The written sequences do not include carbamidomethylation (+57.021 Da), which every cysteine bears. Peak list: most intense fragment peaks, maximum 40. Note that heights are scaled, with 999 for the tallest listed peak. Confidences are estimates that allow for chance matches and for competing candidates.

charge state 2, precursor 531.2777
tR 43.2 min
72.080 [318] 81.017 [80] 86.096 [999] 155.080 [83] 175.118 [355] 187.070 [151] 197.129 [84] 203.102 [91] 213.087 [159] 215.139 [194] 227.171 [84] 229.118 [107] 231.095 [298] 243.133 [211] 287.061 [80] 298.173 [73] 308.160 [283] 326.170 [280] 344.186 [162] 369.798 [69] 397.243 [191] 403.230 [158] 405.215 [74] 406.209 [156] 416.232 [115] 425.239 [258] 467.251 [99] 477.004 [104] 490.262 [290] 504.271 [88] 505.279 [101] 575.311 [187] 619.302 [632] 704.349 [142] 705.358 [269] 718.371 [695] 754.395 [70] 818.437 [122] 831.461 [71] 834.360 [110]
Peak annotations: 72.080: V immonium, 86.096: L/I immonium, 175.118: y1+, 197.129: int(TI-H2O), 203.102: a2+, 213.087: b2-H2O+, 215.139: int(TI), 229.118: int(VE), 231.095: b2+, 326.170: b3-H2O+, 344.186: b3+, 403.230: y3+, 416.232: y7++, 425.239: b4-H2O+, 490.262: y4+, 619.302: y5+, 718.371: y6+, 754.395: b7-H2O+, 831.461: y7+
Peptide matches: {"ETIVESIDR": "99%"}
Calculated monoisotopic mass: 1060.5401 Da
Precursor error: +0.7 ppm
Bond coverage: 6 of 8
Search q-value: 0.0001

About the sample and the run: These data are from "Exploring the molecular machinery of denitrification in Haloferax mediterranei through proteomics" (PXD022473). Sample source (organism): Haloferax mediterranei ATCC 33500. Recorded for this sample: strain: R-4 (ATCC 33500); material: membrane fraction (detergent micelles); genotype: wild type; treatment: anaerobic with 50 mM nitrate (denitrifying); time: 6 days anaerobic incubation; medium: 20% salt water with 0.5% yeast extract; extract: Triton X-100 solubilised membrane proteins; method: reversed-phase peptide LC, positive ESI QTOF, Auto MS/MS. The sample was digested using trypsin. Method used for fragmentation: CID.